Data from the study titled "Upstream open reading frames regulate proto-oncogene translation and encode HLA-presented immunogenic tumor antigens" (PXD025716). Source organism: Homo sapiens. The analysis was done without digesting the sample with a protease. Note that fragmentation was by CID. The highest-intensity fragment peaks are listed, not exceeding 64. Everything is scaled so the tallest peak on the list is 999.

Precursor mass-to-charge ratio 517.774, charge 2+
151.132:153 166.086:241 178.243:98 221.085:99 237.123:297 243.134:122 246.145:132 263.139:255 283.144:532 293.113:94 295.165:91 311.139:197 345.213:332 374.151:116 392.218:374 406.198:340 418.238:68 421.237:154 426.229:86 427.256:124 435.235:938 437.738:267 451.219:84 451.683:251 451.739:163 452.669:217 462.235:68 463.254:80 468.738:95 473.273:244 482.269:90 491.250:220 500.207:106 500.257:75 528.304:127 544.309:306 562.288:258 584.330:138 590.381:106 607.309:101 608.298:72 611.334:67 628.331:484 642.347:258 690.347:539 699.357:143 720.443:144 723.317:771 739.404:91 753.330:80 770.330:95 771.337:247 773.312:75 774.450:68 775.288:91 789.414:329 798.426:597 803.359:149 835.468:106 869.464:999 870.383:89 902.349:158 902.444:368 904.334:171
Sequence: GRWALDVAF
Confidence in the match: firm, 98%
Modifications: none
Measured neutral mass: 1033.533 Da
Residues the ladder does not order: G1-L5
Peak identities: 166.086 is y1; 237.123 is y2; 451.219 is y4; 584.330 is b5; 699.357 is b6; 798.426 is b7; 869.464 is b8; 435.235 is b8++; 426.229 is b8-H2O++
Probably co-isolated: ALLETNPYL (2+), giving 295.165 is y2; 392.218 is y3; 427.256 is b4; 528.304 is b5; 607.309 is y5; 642.347 is b6; 739.404 is b7